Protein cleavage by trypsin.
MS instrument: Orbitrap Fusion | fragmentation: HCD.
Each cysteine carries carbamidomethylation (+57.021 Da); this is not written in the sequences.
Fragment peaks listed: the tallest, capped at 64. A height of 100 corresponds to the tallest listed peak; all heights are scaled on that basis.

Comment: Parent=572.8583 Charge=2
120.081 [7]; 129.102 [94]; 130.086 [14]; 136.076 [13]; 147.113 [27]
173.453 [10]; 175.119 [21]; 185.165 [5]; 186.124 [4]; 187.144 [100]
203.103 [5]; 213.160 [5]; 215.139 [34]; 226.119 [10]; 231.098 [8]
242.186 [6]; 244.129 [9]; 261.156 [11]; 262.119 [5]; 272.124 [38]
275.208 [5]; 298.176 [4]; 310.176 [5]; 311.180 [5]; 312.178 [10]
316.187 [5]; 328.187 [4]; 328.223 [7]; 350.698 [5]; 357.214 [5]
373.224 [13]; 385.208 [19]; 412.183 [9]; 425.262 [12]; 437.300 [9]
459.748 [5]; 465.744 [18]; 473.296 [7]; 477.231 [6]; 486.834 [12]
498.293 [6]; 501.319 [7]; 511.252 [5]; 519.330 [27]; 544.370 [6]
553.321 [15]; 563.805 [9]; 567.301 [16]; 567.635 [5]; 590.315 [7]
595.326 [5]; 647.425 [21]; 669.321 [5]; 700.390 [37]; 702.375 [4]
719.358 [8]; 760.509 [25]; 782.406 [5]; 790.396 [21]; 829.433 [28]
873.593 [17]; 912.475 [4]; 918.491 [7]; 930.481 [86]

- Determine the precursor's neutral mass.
  The m/z less the proton mass (1.00728), all multiplied by 2, is 1143.702 Da.

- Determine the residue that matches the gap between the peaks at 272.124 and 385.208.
  The step is 113.084; leucine or isoleucine (L/I) has residue mass 113.084 and matches it.

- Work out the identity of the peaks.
  F immonium (120.081), y1-H2O (129.102), y1-NH3 (130.086), y1 (147.113), a3 (244.129), b3 (272.124), y2 (275.208), int DVL (328.187), a4 (357.214), int KPF (373.224), b4 (385.208), y7^2+ (437.300), y8^2+ (486.834), b5 (498.293), y4-H2O (501.319), y4 (519.330), y5 (647.425), y6 (760.509), y7 (873.593)

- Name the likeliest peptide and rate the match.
    GDVLIKPFKK | 0.99

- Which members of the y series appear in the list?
  y1, y2, y4, y5, y6, y7 and y8.

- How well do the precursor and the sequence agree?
  Error +0.4 ppm vs. calculated m/z 572.8581.

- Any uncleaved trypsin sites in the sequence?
  1, on the C-terminal side of K9.

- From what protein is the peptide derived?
  Uncharacterized protein (CFH80_01195, A0A2D3W9Q6, Sulfurospirillum cavolei), residues 103 to 112; the same sequence is also encoded elsewhere (other genes: 1).